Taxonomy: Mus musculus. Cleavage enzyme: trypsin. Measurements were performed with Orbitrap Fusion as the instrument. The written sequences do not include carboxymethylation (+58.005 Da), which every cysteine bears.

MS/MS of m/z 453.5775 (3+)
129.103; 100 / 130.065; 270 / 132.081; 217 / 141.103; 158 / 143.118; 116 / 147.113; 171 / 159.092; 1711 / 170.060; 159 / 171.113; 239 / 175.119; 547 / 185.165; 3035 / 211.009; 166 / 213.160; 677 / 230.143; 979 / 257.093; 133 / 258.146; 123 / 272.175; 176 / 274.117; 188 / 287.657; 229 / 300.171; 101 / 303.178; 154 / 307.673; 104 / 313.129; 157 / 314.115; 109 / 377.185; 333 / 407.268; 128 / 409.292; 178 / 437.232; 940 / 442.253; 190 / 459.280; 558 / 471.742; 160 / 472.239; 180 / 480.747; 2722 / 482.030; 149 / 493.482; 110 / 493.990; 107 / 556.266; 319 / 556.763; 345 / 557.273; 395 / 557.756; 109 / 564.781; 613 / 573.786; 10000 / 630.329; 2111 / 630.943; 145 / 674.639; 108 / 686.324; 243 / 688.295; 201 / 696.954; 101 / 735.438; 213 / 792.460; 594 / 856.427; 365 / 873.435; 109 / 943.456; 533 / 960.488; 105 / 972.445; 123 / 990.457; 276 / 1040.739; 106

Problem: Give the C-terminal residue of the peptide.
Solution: It is arginine (R).

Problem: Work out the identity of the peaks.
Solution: 175.119 y1; 459.280 y3; 230.143 y3 2+; 287.657 y4 2+; 437.232 y7 2+; 960.488 y8; 480.747 y8 2+; 573.786 y9 2+; 630.329 y10 2+; 213.160 b2; 442.253 y3-NH3; 686.324 y5-NH3; 856.427 y7-NH3; 943.456 y8-NH3; 471.742 y8-H2O 2+; 564.781 y9-H2O 2+; 185.165 a2; 143.118 int GL-CO; 171.113 int GL; 258.146 int SGL; 272.175 int LW-CO; 274.117 int WS; 300.171 int LW; 159.092 immonium W; 472.239 y8-H2O 2+ isotope

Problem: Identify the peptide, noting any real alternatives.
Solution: VLWSGLEDQRR 99%

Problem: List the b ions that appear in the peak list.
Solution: b2.

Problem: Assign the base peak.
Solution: The peak at m/z 573.786 is y9 2+: the last 9 residues (WSGLEDQRR), charge 2+.

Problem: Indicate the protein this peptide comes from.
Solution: Integrin alpha-3 (Itga3, Q62470), residues 147 to 157.

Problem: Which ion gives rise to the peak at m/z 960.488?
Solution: It is y8 at m/z 960.488: the last 8 residues (SGLEDQRR), charge 1+.